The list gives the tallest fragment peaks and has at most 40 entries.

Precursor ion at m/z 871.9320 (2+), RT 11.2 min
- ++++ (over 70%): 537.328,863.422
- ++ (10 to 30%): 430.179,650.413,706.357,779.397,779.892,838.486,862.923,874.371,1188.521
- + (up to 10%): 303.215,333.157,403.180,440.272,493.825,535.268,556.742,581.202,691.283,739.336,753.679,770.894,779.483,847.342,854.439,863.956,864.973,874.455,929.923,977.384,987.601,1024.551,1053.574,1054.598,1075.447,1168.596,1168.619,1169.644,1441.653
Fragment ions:
303.215: y2
333.157: b3
430.179: b4-NH3
440.272: y3
537.328: y4
650.413: y5
770.894: y13-NH3^2+
779.397: y13^2+
838.486: y7
862.923: precursor-H2O^2+
863.422: precursor-NH3^2+
1053.574: y9
1075.447: b10-H2O
1168.596: y10
1188.521: b11-H2O
Top hit: GQFNQDQSSTLPHKR
Probability: 99%
Runners-up: none found
Modifications: none
Calculated mass: 1741.8496 Da
Precursor mass error: -0.1 ppm
Backbone bonds with an ion: 9 of 14
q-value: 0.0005
Order not shown by the fragments: G1-Q2, N4-Q5, Q7-S8, S9-T10, K14-R15

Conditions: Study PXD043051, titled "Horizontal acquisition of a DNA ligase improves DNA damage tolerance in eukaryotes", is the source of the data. The sample was sourced from Adineta vaga. Recorded for this sample: material: whole animal soluble protein extract. Protease: trypsin. The instrument in this experiment was timsTOF Pro.